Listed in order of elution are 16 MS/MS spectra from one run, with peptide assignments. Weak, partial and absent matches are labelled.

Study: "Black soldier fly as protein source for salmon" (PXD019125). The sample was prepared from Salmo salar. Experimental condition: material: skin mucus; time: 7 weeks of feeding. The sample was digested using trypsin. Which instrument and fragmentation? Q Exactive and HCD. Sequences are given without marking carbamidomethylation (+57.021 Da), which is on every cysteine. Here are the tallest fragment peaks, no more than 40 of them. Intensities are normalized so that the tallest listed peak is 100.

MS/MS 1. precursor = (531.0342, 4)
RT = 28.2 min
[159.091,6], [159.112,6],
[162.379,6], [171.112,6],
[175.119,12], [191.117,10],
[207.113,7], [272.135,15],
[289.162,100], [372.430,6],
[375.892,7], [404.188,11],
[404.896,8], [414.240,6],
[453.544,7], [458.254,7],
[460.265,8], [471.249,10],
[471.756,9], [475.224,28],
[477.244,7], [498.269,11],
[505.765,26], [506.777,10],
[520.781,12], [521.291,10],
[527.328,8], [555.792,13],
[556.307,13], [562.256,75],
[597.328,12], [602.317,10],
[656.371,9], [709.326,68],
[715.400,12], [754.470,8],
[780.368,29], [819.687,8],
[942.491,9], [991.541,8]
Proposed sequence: RFVGHTKDVLSVAFSADNR at M+2
Assignment confidence: confident, 99%
Other contenders: none
PTMs: none
Chemical formula: C93H147N29O28
Backbone bonds with an ion: 11 of 18
Order taken from the database: R1-G4, T6-D8, L10-V12
Fragment ions: internal VA = 171.112; y1 = 175.119; y2-NH3 = 272.135; y2 = 289.162; y3 = 404.188; b4 = 460.265; b8++ = 471.249; y4 = 475.224; b9++ = 520.781; y5 = 562.256; b5 = 597.328; y6 = 709.326; y7 = 780.368

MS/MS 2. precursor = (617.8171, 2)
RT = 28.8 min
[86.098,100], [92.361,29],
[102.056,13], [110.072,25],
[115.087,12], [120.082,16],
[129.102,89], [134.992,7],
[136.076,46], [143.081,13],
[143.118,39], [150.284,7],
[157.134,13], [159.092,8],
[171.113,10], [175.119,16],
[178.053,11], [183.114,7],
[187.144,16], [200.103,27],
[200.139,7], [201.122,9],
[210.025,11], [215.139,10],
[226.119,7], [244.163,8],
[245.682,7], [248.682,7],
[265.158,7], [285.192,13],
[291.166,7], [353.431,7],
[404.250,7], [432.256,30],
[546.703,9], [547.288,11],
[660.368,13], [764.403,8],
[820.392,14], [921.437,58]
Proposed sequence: AAGITCIDSVAR at M+1
Assignment confidence: confident, 99%
Other contenders: none
PTMs: only the fixed ones
Chemical formula: C50H88N16O18S
Backbone bonds with an ion: 8 of 11
Source protein: ADP-ribosylhydrolase ARH1 (LOC106586332, A0ABM3DXH9)
Order taken from the database: S9-A11
Fragment ions: imm. L/I = 86.098; a2 = 115.087; b2 = 143.081; y1 = 175.119; b3 = 200.103; y4 = 432.256; y5 = 547.288; y6 = 660.368; y7 = 820.392; y8 = 921.437

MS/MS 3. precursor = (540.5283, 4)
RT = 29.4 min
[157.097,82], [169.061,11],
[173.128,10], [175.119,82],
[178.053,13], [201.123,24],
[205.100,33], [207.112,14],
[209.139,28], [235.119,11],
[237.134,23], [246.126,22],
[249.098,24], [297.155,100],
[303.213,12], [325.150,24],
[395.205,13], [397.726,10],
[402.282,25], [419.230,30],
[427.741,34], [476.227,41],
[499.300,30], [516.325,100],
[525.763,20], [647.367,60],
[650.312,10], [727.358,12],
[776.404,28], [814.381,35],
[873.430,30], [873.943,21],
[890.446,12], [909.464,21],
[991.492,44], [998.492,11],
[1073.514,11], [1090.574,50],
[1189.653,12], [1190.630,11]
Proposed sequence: QGGVASGFQHVVTNEMNVKR at M+1
Assignment confidence: confident, 99%
Other contenders: none
PTMs: none
Chemical formula: C91H148N30O29S
Backbone bonds with an ion: 11 of 19
Source protein: Gelsolin (LOC106584171, A0A1S3PAL0)
Order taken from the database: Q1-A5, S6-H10
Fragment ions: internal GV = 157.097; b2-NH3 = 169.061; internal VT-CO = 173.128; y1 = 175.119; internal VT = 201.123; internal HV-CO = 209.139; internal HV = 237.134; y2 = 303.213; b4-NH3 = 325.150; b5-H2O = 395.205; y3 = 402.282; b10-H2O++ = 476.227; y4-NH3 = 499.300; y4 = 516.325; b11-H2O++ = 525.763; y5 = 647.367; y6 = 776.404; b9-H2O = 814.381; y15++ = 873.430; y7 = 890.446; y8 = 991.492; y9 = 1090.574; y10 = 1189.653

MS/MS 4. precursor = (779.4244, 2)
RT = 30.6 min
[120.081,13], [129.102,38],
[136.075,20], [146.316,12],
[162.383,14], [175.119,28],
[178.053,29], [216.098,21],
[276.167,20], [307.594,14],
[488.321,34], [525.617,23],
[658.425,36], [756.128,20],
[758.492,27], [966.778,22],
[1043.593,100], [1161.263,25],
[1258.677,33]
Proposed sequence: VAQSQGNDVAVLVTR at M+1
Assignment confidence: fairly confident, 90%
Other contenders: none
PTMs: none
Chemical formula: C65H113N21O23
Backbone bonds with an ion: 6 of 14
Source protein: Envoplakin isoform X1 (LOC106601393, A0ABM3EJB6)
Order taken from the database: V1-Q3, S4-Q5, G6-V9, A10-V11, L12-V13
Fragment ions: y1 = 175.119; internal QS = 216.098; y2 = 276.167; y4 = 488.321; y6 = 658.425; y10 = 1043.593; y12 = 1258.677

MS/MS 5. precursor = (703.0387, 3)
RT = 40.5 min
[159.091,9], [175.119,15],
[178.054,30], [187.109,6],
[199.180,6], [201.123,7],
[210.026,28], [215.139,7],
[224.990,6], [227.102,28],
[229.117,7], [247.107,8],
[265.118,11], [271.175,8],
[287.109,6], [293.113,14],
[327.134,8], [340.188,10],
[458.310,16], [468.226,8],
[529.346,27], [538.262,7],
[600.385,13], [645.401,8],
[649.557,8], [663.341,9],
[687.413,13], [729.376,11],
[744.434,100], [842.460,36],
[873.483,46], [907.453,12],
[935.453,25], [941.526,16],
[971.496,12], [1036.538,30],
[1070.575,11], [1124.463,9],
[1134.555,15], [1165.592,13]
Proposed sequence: VKGESVELVEYEGSAAGLIR at M+1
Assignment confidence: confident, 99%
Other contenders: none
PTMs: none
Chemical formula: C92H152N24O32
Backbone bonds with an ion: 11 of 19
Source protein: Dipeptidyl peptidase 3 (DPP3, B5X435)
Order taken from the database: V1-E7, G17-I19
Fragment ions: y1 = 175.119; internal SV = 187.109; internal VE-CO = 201.123; internal VE = 229.117; internal EY-CO = 265.118; y2-NH3 = 271.175; internal EY = 293.113; y4 = 458.310; y5 = 529.346; y6 = 600.385; y7 = 687.413; b7 = 729.376; y8 = 744.434; b8 = 842.460; y9 = 873.483; b9 = 941.526; y10 = 1036.538; b10 = 1070.575; y11 = 1165.592

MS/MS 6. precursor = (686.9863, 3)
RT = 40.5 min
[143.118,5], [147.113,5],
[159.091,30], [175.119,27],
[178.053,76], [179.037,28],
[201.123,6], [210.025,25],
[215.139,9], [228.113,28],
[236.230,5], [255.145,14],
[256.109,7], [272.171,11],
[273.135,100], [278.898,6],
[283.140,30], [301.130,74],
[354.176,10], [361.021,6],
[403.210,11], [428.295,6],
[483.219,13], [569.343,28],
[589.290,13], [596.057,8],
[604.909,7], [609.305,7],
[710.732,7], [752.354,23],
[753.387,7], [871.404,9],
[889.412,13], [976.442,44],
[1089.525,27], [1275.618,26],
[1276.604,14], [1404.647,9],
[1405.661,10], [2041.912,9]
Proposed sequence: HYPGQAEWLSHYWMPR at M+1
Assignment confidence: confident, 99%
Other contenders: none
PTMs: none
Chemical formula: C97H128N26O23S
Backbone bonds with an ion: 11 of 15
Order taken from the database: H1-Y2, P3-A6
Fragment ions: imm. W = 159.091; y1 = 175.119; internal LS = 201.123; y2-NH3 = 255.145; y2 = 272.171; a2 = 273.135; internal PGQ = 283.140; b2 = 301.130; internal PGQA = 354.176; y3 = 403.210; internal PGQAE = 483.219; y4 = 589.290; y5 = 752.354; y6 = 889.412; y7 = 976.442; y8 = 1089.525; y9 = 1275.618; y10 = 1404.647; y10 13C = 1405.661

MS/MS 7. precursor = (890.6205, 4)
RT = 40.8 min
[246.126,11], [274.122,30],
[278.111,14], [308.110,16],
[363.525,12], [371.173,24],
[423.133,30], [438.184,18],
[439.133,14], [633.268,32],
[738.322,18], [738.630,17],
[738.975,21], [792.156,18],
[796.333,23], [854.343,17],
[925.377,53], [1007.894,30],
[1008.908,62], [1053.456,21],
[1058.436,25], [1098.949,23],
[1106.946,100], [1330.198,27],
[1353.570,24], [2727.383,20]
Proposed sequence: ICPLFCDYYNPTGECEWHYKACGAQCMK at M+1
Assignment confidence: fairly confident, 90%
Other contenders: none
PTMs: only the fixed ones
Chemical formula: C154H220N40O46S6
Backbone bonds with an ion: 10 of 27
Order taken from the database: I1-C2, L4-N10, G13-W17, H18-Y19, C22-Q25, C26-K28
Fragment ions: a2 = 246.126; b2 = 274.122; internal YN = 278.111; b3 = 371.173; internal FCD = 423.133; y3 = 438.184; internal PLFCD = 633.268; internal PLFCDY = 796.333; y7 = 854.343; y8 = 925.377; y16++ = 1007.894; y9 = 1053.456; y17++ = 1058.436; y18++ = 1106.946; y11 = 1353.570

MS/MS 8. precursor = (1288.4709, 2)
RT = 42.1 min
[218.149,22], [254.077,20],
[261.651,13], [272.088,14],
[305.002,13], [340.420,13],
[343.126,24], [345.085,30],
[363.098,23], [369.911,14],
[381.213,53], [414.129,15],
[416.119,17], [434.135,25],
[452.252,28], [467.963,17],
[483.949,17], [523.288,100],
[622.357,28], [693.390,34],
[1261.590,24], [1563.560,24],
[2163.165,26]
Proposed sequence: DSCACDSGGDCECFCTAVAAYAK at M+1
Assignment confidence: fairly confident, 90%
Other contenders: none
PTMs: only the fixed ones
Chemical formula: C100H151N29O41S5
Backbone bonds with an ion: 8 of 22
Order taken from the database: D1-C3, C5-T16, A22-K23
Fragment ions: y2 = 218.149; b3-H2O = 345.085; b3 = 363.098; y3 = 381.213; b4-H2O = 416.119; b4 = 434.135; y4 = 452.252; y5 = 523.288; y6 = 622.357; y7 = 693.390

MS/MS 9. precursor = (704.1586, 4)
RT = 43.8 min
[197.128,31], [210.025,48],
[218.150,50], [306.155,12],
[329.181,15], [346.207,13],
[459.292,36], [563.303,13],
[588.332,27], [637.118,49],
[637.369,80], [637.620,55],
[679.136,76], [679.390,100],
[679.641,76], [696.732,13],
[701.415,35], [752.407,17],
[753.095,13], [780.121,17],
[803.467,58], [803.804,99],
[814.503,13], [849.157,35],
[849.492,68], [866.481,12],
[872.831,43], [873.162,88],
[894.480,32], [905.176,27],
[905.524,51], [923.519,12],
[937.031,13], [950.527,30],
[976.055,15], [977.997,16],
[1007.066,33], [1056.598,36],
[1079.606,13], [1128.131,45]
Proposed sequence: VPAHAVITRPETRGDVVSILLELQAK at M+1
Assignment confidence: fairly confident, 90%
Other contenders: none
PTMs: none
Chemical formula: C125H214N36O37
Backbone bonds with an ion: 10 of 25
Order taken from the database: A5-I19, A25-K26
Fragment ions: b2 = 197.128; y2 = 218.150; internal PAH = 306.155; y3-NH3 = 329.181; y3 = 346.207; y4 = 459.292; y5 = 588.332; y23++++ = 637.118; y23++++ 13C = 637.369; y23++++ 13C2 = 637.620; y25++++ = 679.136; y25++++ 13C = 679.390; y25++++ 13C2 = 679.641; y6 = 701.415; y22+++ = 803.467; y22+++ 13C = 803.804; y7 = 814.503; y23+++ = 849.157; y23+++ 13C = 849.492; y24+++ = 872.831; y24+++ 13C = 873.162; y25+++ = 905.176; b20++ = 1056.598

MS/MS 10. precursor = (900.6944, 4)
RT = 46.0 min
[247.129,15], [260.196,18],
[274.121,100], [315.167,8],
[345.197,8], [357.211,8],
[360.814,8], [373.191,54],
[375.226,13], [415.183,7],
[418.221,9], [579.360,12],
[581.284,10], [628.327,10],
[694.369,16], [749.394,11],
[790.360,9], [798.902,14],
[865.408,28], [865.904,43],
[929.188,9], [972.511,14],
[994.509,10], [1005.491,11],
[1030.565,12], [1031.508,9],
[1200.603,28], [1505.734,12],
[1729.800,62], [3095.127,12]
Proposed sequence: CLVEDAGDVAFIKHTIVPESTDGNGPDWAKDLK at M+2
Assignment confidence: fairly confident, 90%
Other contenders: none
PTMs: only the fixed ones
Chemical formula: C158H245N41O53S
Backbone bonds with an ion: 8 of 32
Order taken from the database: C1-L2, E4-D5, A6-V17, P18-D22, G23-G25, P26-K30, L32-K33
Fragment ions: y2 = 260.196; b2 = 274.121; internal AKD = 315.167; a3 = 345.197; y3-H2O = 357.211; b3 = 373.191; y3 = 375.226; internal VEDA = 415.183; y16++ = 865.408; y16++ 13C = 865.904; y8 = 972.511; y28+++ = 994.509; y11 = 1200.603; y16 = 1729.800

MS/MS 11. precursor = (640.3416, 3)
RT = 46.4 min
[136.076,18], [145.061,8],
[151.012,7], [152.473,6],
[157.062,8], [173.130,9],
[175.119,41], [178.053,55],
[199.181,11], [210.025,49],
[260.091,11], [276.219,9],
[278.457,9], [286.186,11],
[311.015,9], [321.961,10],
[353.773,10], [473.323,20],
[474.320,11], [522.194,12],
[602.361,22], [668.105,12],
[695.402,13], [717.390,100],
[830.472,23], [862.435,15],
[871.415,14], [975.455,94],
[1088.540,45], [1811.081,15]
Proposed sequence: SGDTVRLMDLLDEGLKR at M+1
Assignment confidence: confident, 99%
Other contenders: none
PTMs: none
Chemical formula: C80H140N24O28S
Backbone bonds with an ion: 8 of 16
Order taken from the database: S1-G2, T4-D9, G14-K16
Fragment ions: b2 = 145.061; y1 = 175.119; b3 = 260.091; y2-NH3 = 286.186; y4 = 473.323; y5 = 602.361; y6 = 717.390; y7 = 830.472; b9 = 975.455; b10 = 1088.540

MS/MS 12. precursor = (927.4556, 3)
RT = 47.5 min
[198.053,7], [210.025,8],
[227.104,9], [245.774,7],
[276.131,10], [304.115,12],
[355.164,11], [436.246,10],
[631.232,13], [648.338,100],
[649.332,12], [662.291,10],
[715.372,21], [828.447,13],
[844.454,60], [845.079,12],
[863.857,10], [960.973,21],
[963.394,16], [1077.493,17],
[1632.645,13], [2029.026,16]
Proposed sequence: SSEMNVLVPGKDGDYTEIPVPEQFK at M+1
Assignment confidence: tentative, 60%
Other contenders: other (tentative, 40%)
Fragment ions: internal PE = 227.104; b3 = 304.115; b6-NH3 = 631.232; y5 = 648.338; y7 = 844.454

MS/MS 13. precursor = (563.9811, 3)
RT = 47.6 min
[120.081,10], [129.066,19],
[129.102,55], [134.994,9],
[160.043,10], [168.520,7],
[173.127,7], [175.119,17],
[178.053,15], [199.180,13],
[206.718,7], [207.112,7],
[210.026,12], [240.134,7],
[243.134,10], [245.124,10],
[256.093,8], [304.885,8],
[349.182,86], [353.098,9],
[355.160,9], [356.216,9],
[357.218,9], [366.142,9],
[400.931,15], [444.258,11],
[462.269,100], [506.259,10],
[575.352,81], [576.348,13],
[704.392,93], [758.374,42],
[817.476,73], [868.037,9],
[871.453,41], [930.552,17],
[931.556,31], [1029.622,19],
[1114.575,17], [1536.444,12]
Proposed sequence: GAGTDEKVLIEILSSR at M+2
Assignment confidence: confident, 99%
Other contenders: none
PTMs: none
Chemical formula: C72H126N20O26
Backbone bonds with an ion: 9 of 15
Order taken from the database: G1-A2, G3-K7
Fragment ions: b2 = 129.066; y1 = 175.119; internal IE = 243.134; y2-NH3 = 245.124; y3 = 349.182; internal LIE = 356.216; y4-H2O = 444.258; y4 = 462.269; y5 = 575.352; y6 = 704.392; b8 = 758.374; y7 = 817.476; b9 = 871.453; y8 = 930.552; y8 13C = 931.556; y9 = 1029.622

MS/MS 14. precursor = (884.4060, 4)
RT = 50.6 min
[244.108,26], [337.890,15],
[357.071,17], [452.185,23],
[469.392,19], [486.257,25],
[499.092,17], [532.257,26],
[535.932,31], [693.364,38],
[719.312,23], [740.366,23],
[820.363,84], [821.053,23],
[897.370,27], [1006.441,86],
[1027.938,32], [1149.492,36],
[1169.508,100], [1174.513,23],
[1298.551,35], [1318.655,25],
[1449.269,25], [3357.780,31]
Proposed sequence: LKQGHEPPTFTGWFLGWDHEYWSSNPMER at M+2
Assignment confidence: fairly confident, 90%
Other contenders: none
PTMs: none
Chemical formula: C164H222N42O45S
Backbone bonds with an ion: 8 of 28
Source protein: Gelsolin (LOC106609359, A0A1S3SGX2)
Order taken from the database: L1-E6, P7-W13, F14-L15, G16-H19, S23-N25, P26-R29
Fragment ions: internal GW = 244.108; b9-NH3++ = 486.257; y4 = 532.257; b6 = 693.364; b13++ = 740.366; y7 = 820.363; y14++ = 897.370; y8 = 1006.441; y9 = 1169.508; y10 = 1298.551

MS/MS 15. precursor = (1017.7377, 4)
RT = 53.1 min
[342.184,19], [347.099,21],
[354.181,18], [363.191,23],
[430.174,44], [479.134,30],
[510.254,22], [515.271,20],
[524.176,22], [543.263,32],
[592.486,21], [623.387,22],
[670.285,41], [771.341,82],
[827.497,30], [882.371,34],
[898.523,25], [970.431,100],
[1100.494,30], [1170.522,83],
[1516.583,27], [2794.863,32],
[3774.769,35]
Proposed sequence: SNPMLPPHVVLAIAKGYGEVLTTCCGEAEAQTCFDTK at M+3
Assignment confidence: fairly confident, 90%
Other contenders: none
PTMs: only the fixed ones
Chemical formula: C175H278N46O57S4
Backbone bonds with an ion: 9 of 36
Order taken from the database: S1-M4, P6-C24, C25-E27, A28-E29, A30-Q31, D35-K37
Fragment ions: internal PML = 342.184; y3 = 363.191; b4 = 430.174; y4 = 510.254; b5 = 543.263; y5 = 670.285; y6 = 771.341; y7-NH3 = 882.371; y8 = 970.431; y10 = 1170.522; y13 = 1516.583

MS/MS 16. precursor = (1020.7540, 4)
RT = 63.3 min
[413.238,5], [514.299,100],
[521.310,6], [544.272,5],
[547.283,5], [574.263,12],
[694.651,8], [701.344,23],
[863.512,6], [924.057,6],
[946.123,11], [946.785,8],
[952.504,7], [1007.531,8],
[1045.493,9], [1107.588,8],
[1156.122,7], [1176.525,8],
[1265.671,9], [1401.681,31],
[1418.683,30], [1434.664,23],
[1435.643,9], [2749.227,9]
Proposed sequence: GIAITTIKQGMEPPTFTGWFQAWDPKMWETDPLER at M+2
Assignment confidence: tentative, 60%
Other contenders: other (tentative, 40%)
Fragment ions: y4 = 514.299; internal PPTFT = 544.272; y11++ = 701.344; y8 = 1045.493; y9 = 1176.525; y11 = 1401.681